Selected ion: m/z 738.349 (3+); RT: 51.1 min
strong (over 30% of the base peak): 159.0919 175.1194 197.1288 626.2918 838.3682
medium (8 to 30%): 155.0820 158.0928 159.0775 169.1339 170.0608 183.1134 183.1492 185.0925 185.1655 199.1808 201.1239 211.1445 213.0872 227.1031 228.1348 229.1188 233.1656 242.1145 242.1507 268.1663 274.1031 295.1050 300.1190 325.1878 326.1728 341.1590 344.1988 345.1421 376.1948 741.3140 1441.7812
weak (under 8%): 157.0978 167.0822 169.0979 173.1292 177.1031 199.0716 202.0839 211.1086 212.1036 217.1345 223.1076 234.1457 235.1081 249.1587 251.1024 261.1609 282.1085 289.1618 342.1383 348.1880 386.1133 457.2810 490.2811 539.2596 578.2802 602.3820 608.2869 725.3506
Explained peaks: y1 +R = 175.1194, y2 +N = 289.1618, y3 +S = 376.1948, y4 +Y = 539.2596, y5 +S = 626.2918, y6 +D = 741.3140, y7 +P = 838.3682, b2 +TG = 159.0775, b3 +D = 274.1031, b4 +A = 345.1421, y1-NH3 = 158.0928, y5-H2O = 608.2869, internal PG = 155.0820, internal SP-CO = 157.0978, internal SP-H2O = 167.0822, internal AP = 169.0979, internal PV-CO = 169.1339, internal SP = 185.0925, internal PV = 197.1288, internal SN = 202.0839, internal PD = 213.0872, internal SY-CO = 223.1076, internal FL-CO = 233.1656, internal FS = 235.1081, internal SPG = 242.1145, internal SY = 251.1024, internal FL = 261.1609, internal APV = 268.1663, internal PDS-H2O = 282.1085, internal PDS = 300.1190, internal PGW = 341.1590, internal PVF = 344.1988, internal PVFL = 457.2810, imm W = 159.0919
Assignment: TGDAPVFLFSPGWPDSYSNR (confidence 99%)
Modified residues: none; Calculated mass: 2212.0225 Da; Share of listed intensity explained: 68%; Protein's organism: Homo sapiens; Precursor neutral mass: 2212.025 Da; Stretches of unproven order: T1-G2, P5-W13

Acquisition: Sample origin: Homo sapiens. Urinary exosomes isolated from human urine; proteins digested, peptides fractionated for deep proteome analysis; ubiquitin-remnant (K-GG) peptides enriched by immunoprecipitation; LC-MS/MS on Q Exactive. Experimental condition: material: urinary exosomes. Enzymatic digestion was performed using trypsin. Spectra were acquired by HCD fragmentation.